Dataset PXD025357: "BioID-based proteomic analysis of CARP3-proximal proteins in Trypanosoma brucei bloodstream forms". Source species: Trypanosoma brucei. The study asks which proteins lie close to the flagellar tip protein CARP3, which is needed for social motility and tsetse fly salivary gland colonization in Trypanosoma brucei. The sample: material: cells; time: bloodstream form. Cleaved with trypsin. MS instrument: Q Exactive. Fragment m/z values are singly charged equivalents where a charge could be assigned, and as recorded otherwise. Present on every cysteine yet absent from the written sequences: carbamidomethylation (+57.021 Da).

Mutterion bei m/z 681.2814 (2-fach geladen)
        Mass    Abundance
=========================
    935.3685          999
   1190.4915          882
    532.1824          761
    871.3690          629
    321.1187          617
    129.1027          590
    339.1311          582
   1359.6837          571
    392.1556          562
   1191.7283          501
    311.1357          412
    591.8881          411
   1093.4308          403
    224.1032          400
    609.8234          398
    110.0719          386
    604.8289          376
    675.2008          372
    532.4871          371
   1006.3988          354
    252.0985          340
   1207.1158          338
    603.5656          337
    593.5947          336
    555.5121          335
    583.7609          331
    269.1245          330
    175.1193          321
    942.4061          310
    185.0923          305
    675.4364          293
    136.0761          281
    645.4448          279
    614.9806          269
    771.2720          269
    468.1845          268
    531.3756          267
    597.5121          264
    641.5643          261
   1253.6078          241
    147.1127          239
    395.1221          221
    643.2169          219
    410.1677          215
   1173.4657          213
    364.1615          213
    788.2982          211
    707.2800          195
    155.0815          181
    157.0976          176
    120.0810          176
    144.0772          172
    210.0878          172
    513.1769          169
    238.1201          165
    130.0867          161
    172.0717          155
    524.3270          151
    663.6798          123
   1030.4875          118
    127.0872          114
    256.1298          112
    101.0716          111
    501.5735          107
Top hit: NGPSAFQQHM[+15.9949]ND [98%]
Calculated monoisotopic mass: 1360.5466 Da
Precursor error: +1.2 ppm
Backbone bonds with an ion: 7 of 11
Protein's organism: Trypanosoma brucei
Neutral mass: 1360.548 Da
Termini: one end was not made by the enzyme
Peak assignments: y3 395.12 | y4 532.18 | y6 788.30 | y7 935.37 | y7²⁺ 468.18 | y8 1006.40 | y9 1093.43 | y10 1190.49 | b2 172.07 | b3 269.12 | y5-NH3 643.22 | y6-NH3 771.27 | y7-CH4SO 871.37 | y8-CH4SO 942.41 | y10-NH3 1173.47 | b3-NH3 252.10 | b4-NH3 339.13 | b5-NH3 410.17 | a2 144.08 | int PSA-H2O 238.12 | int PSA 256.13 | immonium Q 101.07 | immonium H 110.07 | immonium F 120.08